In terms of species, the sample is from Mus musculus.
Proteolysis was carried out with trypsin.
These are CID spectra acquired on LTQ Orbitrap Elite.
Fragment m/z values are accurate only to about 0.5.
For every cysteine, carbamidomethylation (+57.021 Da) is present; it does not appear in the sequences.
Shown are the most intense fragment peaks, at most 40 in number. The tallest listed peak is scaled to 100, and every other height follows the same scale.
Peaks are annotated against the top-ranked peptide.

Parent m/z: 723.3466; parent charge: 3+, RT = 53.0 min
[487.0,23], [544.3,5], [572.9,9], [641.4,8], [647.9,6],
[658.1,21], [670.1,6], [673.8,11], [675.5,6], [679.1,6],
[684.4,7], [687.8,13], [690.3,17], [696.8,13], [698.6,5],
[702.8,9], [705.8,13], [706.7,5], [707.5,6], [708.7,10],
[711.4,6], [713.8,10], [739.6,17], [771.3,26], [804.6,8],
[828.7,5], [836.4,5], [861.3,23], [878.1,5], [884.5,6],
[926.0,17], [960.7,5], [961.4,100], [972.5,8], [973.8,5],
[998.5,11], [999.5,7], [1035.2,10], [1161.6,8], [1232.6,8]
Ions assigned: y9 = 972.5; y9^2 = 487.0; y11^2 +GD = 572.9; y13^2 +GI = 658.1; y14^2 +Y = 739.6; y16^2 +N(+0.98)E = 861.3; y17^2 +E = 926.0; y18^2 +A = 961.4; y18^3 = 641.4; y19^2 +F = 1035.2; b7-H2O = 836.4
Peptide matches:
1) VFAEN(+0.98)EYGIGDPGETRDAVK, probability 60%
2) VFAENEYGIGDPGETRDAVK picked at isotope +1, probability 5%
Observed mass: 2167.018 Da